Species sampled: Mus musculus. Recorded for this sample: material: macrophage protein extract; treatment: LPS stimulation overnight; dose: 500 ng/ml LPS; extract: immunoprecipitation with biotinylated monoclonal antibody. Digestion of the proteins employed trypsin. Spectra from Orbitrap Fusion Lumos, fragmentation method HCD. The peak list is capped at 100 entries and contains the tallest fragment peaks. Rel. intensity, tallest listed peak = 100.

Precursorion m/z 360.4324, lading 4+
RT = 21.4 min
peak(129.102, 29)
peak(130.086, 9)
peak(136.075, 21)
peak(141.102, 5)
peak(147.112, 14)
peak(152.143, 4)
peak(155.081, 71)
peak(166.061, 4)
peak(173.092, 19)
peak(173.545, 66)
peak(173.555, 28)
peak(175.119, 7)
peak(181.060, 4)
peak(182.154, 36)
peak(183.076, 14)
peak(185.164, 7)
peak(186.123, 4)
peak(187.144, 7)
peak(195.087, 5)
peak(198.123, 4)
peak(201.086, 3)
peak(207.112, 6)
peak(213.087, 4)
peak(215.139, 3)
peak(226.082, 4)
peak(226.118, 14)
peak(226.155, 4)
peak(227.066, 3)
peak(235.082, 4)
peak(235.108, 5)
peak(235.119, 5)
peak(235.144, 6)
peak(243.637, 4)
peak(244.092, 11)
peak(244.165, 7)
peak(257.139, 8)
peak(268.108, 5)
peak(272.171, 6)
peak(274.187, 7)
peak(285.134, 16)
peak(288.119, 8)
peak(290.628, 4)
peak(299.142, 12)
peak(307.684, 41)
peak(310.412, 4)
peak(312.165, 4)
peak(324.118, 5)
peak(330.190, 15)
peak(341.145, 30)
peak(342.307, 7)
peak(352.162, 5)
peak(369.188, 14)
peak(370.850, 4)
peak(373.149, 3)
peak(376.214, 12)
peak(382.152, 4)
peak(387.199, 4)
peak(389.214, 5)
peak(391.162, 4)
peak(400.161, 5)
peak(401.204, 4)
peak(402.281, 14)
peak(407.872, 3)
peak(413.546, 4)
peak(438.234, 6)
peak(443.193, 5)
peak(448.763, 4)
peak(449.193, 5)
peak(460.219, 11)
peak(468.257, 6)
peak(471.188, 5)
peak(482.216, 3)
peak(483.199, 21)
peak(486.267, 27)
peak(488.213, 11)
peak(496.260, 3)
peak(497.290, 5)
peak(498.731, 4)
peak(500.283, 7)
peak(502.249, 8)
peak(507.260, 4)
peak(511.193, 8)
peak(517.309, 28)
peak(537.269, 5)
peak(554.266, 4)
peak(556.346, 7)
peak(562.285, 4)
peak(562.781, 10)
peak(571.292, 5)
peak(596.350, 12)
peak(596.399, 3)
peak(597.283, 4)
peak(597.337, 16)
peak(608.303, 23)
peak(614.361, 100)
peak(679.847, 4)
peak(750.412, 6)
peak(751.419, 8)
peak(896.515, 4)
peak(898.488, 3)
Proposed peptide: EAPQDFHPDRVK
Est. probability: 0.99
Error: +0.3 ppm; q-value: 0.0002; Protein: Filamin-A (Flna, Q8BTM8); Position in protein: 665-676; Precursor neutral mass: 1437.700 Da; Order taken from the database: E1-A2, R10-V11
Peak labels:
y1+ 147.11
y3+ 402.28
y4+ 517.31
y5+ 614.36
y5++ 307.68
y6+ 751.42
y6++ 376.21
y7+ 898.49
y8++ 507.26
y9++ 571.29
y10+++ 413.55
y10++++ 310.41
b2+ 201.09
y1-H2O+ 129.10
y1-NH3+ 130.09
y4-NH3+ 500.28
y5-H2O+ 596.35
y5-NH3+ 597.34
y9-H2O++ 562.29
y9-NH3++ 562.78
b2-H2O+ 183.08
a2+ 173.09
internal PQD 341.15
internal PDR 369.19
internal QDF 391.16
internal DFH 400.16
internal PDRV 468.26
internal PQDF 488.21